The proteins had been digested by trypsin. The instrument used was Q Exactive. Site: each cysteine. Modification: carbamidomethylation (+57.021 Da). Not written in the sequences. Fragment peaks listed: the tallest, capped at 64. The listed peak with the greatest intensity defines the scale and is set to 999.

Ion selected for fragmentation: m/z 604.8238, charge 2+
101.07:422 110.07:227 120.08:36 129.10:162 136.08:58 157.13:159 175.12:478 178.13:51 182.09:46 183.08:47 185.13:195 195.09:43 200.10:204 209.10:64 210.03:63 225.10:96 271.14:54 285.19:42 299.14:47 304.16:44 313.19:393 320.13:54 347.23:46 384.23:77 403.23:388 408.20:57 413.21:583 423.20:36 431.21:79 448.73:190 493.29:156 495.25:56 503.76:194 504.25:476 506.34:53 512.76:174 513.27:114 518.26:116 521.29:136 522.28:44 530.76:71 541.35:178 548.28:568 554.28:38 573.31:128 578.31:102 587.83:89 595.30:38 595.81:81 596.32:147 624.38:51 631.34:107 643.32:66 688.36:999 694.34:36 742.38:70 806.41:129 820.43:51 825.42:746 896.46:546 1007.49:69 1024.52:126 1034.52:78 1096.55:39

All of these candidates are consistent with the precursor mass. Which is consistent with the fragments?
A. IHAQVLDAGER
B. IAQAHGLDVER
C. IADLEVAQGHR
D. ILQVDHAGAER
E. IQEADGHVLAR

Answer: B (IAQAHGLDVER). Ion types: b and y; matched: 4 for A, 20 for B, 6 for C, 4 for D and 3 for E.

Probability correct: 0.99
Peaks accounted for: y1 at 175.12, y2 at 304.16, y3 at 403.23, y4 at 518.26, y5 at 631.34, y6 at 688.36, y7 at 825.42, y7^2 at 413.21, y8 at 896.46, y8^2 at 448.73, y9 at 1024.52, y9^2 at 512.76, y10^2 at 548.28, b2 at 185.13, b3 at 313.19, b4 at 384.23, b5 at 521.29, b6 at 578.31, b8 at 806.41, b10 at 1034.52, y9-17 at 1007.49, y9-18^2 at 503.76, b5-17 at 504.25, a2 at 157.13, a3 at 285.19, a5 at 493.29, precursor-18^2 at 595.81, precursor-17^2 at 596.32, internal HG at 195.09, internal AQ at 200.10, internal AH at 209.10, internal AQA at 271.14, internal AQAH at 408.20, internal HGLD at 423.20, Imm-Q at 101.07, Imm-H at 110.07